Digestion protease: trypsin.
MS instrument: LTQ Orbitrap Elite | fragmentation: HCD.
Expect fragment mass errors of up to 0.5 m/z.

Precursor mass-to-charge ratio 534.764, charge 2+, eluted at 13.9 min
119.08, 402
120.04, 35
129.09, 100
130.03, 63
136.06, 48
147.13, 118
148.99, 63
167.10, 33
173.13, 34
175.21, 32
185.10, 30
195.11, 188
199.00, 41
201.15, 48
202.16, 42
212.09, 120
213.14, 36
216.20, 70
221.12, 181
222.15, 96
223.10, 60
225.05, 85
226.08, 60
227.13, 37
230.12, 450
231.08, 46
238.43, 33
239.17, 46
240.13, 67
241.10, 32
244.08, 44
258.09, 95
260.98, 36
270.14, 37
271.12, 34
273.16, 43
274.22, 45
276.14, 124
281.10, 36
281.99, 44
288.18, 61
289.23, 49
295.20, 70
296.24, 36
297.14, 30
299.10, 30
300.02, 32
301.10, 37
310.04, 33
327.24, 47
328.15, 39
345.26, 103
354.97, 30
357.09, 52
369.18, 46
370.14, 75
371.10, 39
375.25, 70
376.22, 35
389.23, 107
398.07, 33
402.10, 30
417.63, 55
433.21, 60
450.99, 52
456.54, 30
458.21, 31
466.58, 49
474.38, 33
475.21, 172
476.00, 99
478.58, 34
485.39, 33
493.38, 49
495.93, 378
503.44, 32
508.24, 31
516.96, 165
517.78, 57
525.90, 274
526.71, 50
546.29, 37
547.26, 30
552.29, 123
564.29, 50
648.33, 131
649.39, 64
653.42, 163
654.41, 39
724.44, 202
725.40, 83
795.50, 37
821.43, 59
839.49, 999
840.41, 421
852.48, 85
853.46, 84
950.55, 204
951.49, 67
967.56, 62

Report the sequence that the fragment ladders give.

Given a precursor m/z of 534.764 and a charge of 2+, the neutral mass equals 1067.513 Da.

Reading the y ions from the C-terminus, with water plus a proton (19.018) as the start:
y1 147.13: +128.11 = K/Q
y2 276.14: +129.01 = E
y3 389.23: +113.09 = L/I
y4 552.29: +163.06 = Y
y5 653.42: +101.13 = T
y6 724.44: +71.02 = A
y7 839.49: +115.05 = D
y8 967.56: +128.07 = K/Q
Step from the last y ion to MH+: 100.96 = T

b series (read from the N-terminus; start 1.007, a proton):
b2 230.12: +229.11 = possibly D + N, or K/Q + T (order not shown)
b3 345.26: +115.14 = D

The matching peptide is TQDATYLEK; 1067.514 Da is its calculated mass. These steps cannot tell L from I or K from Q.

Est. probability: 0.99
Marked peaks: y1+ = 147.13; y2+ = 276.14; y3+ = 389.23; y4+ = 552.29; y5+ = 653.42; y6+ = 724.44; y7+ = 839.49; y8+ = 967.56; b2+ = 230.12; b3+ = 345.26; y1-H2O+ = 129.09; y2-H2O+ = 258.09; y7-H2O+ = 821.43; y8-NH3+ = 950.55; y8-H2O++ = 475.21; b2-H2O+ = 212.09; precursor-H2O++ = 525.90; imm Y = 136.06; y5+ iso1 = 654.41; y6+ iso1 = 725.40; y7+ iso1 = 840.41; y8-NH3+ iso1 = 951.49